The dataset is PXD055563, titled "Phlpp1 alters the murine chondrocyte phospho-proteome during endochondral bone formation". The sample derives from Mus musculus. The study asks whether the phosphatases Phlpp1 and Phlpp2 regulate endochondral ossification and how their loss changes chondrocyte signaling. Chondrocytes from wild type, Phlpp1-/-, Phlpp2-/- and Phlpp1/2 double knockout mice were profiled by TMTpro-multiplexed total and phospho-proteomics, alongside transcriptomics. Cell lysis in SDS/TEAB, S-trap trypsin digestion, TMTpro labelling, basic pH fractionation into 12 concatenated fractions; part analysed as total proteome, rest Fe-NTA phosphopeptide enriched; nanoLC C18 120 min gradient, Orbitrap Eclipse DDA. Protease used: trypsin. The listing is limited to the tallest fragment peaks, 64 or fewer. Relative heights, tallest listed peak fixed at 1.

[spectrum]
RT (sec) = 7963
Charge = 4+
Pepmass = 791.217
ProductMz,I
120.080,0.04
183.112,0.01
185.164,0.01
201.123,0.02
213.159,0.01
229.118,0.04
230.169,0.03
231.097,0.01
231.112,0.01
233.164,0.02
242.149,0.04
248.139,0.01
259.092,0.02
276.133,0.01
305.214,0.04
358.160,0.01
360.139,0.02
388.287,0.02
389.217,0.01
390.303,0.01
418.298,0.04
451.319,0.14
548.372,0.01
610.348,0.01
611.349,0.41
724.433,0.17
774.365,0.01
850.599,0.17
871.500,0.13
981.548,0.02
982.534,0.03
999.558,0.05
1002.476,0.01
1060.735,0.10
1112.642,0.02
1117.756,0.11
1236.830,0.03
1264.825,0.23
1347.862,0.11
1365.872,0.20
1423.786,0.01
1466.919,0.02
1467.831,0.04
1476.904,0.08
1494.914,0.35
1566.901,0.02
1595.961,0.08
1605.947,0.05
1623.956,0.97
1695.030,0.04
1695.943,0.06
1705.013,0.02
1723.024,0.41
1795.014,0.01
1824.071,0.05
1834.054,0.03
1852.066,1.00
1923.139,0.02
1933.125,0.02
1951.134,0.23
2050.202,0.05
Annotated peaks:
451.319  y1
611.349  y2
724.433  y3
871.500  y4
999.558  y5
1112.642  y6
418.298  b1
850.599  b2
1060.735  b4
1117.756  b5
1264.825  b6
1365.872  b7
1494.914  b8
1623.956  b9
1723.024  b10
1852.066  b11
1951.134  b12
2050.202  b13
982.534  y5-NH3
1347.862  b7-H2O
1476.904  b8-H2O
1605.947  b9-H2O
1705.013  b10-H2O
1834.054  b11-H2O
1933.125  b12-H2O
390.303  a1
1236.830  a6
1466.919  a8
1595.961  a9
1695.030  a10
1824.071  a11
1923.139  a12
185.164  int VL-CO
201.123  int EV-CO
213.159  int VL
229.118  int EV
231.097  int TE
242.149  int LQ
248.139  int QF-CO
259.092  int EE
276.133  int QF
358.160  int EEV
360.139  int TEE
389.217  int LQF
120.080  imm(F)
305.214  tag ion
Sequence: [TMTpro]-IK[TMTpro]PLGFTEEVEVVLQFIC[Carbamidomethyl]K[TMTpro]
Match confidence: confident
Formula: C129[13C]21H244N26[15N]6O38S
Bonds covered: 17 of 18
Measured neutral mass: 3160.839 Da
Order not fixed by the main ion series: P3-L4